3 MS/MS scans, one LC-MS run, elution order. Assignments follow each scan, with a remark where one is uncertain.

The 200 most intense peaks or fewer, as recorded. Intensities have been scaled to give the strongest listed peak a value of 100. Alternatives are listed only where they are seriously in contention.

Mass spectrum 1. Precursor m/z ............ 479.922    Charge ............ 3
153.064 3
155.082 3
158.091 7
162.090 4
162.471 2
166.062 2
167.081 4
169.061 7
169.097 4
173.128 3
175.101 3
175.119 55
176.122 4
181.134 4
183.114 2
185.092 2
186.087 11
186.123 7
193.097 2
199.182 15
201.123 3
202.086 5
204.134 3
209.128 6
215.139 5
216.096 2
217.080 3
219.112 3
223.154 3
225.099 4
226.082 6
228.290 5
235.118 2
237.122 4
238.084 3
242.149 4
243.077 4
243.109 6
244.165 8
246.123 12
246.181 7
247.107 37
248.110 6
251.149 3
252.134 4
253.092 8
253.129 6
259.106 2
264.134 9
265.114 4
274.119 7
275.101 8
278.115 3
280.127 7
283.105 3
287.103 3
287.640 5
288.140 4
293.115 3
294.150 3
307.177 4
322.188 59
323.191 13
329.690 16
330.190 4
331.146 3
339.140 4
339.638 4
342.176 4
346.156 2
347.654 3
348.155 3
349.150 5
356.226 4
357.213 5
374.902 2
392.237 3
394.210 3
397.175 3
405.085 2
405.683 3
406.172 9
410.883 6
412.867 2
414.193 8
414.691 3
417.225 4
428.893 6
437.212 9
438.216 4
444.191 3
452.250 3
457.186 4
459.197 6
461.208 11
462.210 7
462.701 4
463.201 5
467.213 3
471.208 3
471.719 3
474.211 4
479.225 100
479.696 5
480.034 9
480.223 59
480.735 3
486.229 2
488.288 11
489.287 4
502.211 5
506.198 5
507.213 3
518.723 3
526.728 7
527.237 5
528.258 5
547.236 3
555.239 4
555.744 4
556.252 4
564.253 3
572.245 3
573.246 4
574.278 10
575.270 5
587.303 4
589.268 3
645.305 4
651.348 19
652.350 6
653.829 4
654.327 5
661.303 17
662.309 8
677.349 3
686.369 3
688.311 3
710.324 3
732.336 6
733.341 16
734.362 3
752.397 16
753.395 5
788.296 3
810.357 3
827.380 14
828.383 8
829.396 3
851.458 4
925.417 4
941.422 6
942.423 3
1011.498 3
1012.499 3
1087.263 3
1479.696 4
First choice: IQK[+57.0215]C[+57.0215]VTYNQVK (30%); else [+57.0215]-IQKC[+57.0215]VTYNQVK (5%)
The doubt is over which residue is modified.
Precursor neutral mass: 1436.744 Da
Fragment ions (best match): 246.181 -> y2; 488.288 -> y4; 651.348 -> y5; 752.397 -> y6; 851.458 -> y7; 1011.498 -> y8; 242.149 -> b2; 587.303 -> b4; 294.150 -> b4^2; 686.369 -> b5; 394.210 -> b6^2; 357.213 -> y3-NH3; 417.225 -> y7-H2O^2; 653.829 -> y10-H2O^2; 654.327 -> y10-NH3^2; 489.287 -> y4 iso1; 652.350 -> y5 iso1; 753.395 -> y6 iso1; 1012.499 -> y8 iso1

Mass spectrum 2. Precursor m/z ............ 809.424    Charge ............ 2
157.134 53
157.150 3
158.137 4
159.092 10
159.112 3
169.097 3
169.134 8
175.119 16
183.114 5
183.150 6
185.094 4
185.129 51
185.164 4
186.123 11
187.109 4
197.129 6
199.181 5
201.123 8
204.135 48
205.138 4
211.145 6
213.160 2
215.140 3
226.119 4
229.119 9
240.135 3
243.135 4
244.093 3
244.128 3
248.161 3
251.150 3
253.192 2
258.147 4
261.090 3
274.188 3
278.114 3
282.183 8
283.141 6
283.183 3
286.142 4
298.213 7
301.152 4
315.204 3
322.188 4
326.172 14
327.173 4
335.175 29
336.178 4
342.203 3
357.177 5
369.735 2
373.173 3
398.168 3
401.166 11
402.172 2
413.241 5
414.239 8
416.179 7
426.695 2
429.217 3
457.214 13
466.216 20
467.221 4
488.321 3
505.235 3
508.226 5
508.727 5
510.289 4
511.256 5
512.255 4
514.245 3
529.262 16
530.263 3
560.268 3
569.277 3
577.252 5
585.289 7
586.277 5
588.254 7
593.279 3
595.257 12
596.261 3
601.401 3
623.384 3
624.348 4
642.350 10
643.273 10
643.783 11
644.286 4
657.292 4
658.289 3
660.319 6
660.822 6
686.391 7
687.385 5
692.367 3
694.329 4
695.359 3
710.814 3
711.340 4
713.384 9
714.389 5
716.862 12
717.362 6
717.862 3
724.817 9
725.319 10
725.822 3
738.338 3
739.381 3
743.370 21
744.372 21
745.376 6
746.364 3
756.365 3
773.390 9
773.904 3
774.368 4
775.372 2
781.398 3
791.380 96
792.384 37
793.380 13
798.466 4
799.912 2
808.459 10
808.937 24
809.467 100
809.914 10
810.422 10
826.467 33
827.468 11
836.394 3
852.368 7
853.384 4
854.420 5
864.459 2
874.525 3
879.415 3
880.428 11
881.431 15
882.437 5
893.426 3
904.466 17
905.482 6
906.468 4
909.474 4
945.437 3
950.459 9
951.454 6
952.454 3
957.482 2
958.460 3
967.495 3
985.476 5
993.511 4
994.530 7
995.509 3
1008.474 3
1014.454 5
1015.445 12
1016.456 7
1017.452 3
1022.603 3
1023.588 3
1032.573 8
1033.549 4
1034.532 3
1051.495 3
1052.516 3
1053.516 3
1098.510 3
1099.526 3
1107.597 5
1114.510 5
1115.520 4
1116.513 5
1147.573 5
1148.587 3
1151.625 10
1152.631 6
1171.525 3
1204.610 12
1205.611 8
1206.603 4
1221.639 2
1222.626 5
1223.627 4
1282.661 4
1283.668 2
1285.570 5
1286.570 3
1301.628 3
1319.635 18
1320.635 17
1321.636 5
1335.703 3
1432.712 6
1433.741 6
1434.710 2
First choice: ALIDGDKIPVEMMGK isolated at M+1 (99%)
Elemental formula: C70H121N17O22S2
Calculated mass: 1615.8314 Da
Bonds covered: 11 of 14
Source protein: Choline/carnitine acyltransferase domain-containing protein (A0A8R2ASD8)
Precursor neutral mass: 1616.833 Da (M+1 peak)
Fragment ions: 204.135 -> y2; 335.175 -> y3; 466.216 -> y4; 595.257 -> y5; 694.329 -> y6; 791.380 -> y7; 904.466 -> y8; 1204.610 -> y11; 1319.635 -> y12; 660.319 -> y12^2; 1432.712 -> y13; 716.862 -> y13^2; 185.129 -> b2; 298.213 -> b3; 413.241 -> b4; 585.289 -> b6; 713.384 -> b7; 826.467 -> b8; 1151.625 -> b11; 1282.661 -> b12; 186.123 -> y2-H2O; 187.109 -> y2-NH3; 577.252 -> y5-H2O; 1301.628 -> y12-H2O; 157.134 -> a2; 799.912 -> p-H2O^2; 169.134 -> int PV-CO; 183.150 -> int IP-CO; 197.129 -> int PV; 201.123 -> int ID-CO; 211.145 -> int IP; 229.119 -> int ID; 244.128 -> int DK; 261.090 -> int EM; 286.142 -> int IDG; 301.152 -> int GDK; 326.172 -> int PVE; 342.203 -> int LID; 401.166 -> int IDGD; 416.179 -> int DGDK; 457.214 -> int PVEM; 588.254 -> int PVEMM; 158.137 -> a2 iso1; 205.138 -> y2 iso1; 327.173 -> int PVE iso1; 336.178 -> y3 iso1; 402.172 -> int IDGD iso1; 467.221 -> y4 iso1; 596.261 -> y5 iso1; 660.822 -> y12^2 iso1; 714.389 -> b7 iso1; 717.362 -> y13^2 iso1; 717.862 -> y13^2 iso2; 792.384 -> y7 iso1; 827.468 -> b8 iso1; 1152.631 -> b11 iso1; 1205.611 -> y11 iso1; 1283.668 -> b12 iso1; 1320.635 -> y12 iso1; 1321.636 -> y12 iso2

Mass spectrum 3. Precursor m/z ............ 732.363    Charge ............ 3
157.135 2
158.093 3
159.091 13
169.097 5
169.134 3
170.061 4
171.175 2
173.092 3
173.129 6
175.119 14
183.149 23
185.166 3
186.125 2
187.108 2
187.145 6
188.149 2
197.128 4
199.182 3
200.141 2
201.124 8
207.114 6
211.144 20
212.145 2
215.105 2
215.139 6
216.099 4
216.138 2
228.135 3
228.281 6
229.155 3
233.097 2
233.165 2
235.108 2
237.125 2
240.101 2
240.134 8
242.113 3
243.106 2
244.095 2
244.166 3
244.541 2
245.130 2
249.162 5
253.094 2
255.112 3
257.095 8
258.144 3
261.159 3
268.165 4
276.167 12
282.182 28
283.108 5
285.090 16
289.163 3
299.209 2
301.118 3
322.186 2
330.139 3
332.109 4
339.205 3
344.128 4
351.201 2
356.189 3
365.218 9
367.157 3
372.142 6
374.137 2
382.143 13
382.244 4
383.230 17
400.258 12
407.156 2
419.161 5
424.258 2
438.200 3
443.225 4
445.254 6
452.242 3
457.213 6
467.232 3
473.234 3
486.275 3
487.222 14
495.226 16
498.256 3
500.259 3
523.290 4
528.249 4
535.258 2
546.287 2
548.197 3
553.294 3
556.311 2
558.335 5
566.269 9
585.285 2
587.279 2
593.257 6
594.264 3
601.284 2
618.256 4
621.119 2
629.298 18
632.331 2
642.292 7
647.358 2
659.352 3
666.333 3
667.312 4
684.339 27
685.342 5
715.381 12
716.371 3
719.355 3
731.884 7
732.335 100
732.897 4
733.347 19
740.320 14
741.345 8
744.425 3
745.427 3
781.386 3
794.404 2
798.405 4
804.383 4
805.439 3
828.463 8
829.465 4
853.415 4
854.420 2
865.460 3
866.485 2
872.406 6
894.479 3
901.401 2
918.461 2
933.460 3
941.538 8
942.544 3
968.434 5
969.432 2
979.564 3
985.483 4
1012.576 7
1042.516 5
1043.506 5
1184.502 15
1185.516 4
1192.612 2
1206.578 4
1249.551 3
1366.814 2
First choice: TNNLIQNLVSEDLFSDDTR isolated at M+1 (99%)
Elemental formula: C92H148N26O36
Calculated mass: 2193.0550 Da
Bonds covered: 13 of 18
Source protein: Zonadhesin-like (A0A8R2R4Q9)
Precursor neutral mass: 2194.067 Da (M+1 peak)
Fragment ions: 175.119 -> y1; 276.167 -> y2; 593.257 -> y5; 740.320 -> y6; 853.415 -> y7; 968.434 -> y8; 1184.502 -> y10; 642.292 -> y11^2; 216.099 -> b2; 330.139 -> b3; 443.225 -> b4; 556.311 -> b5; 798.405 -> b7; 158.093 -> y1-NH3; 781.386 -> b7-NH3; 894.479 -> b8-NH3; 594.264 -> y5 iso1; 854.420 -> y7 iso1; 969.432 -> y8 iso1; 1185.516 -> y10 iso1

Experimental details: Sample origin: Bombyx mori. The proteins underwent trypsin digestion. Tandem mass spectra were obtained on Orbitrap Exploris 480 by means of HCD fragmentation.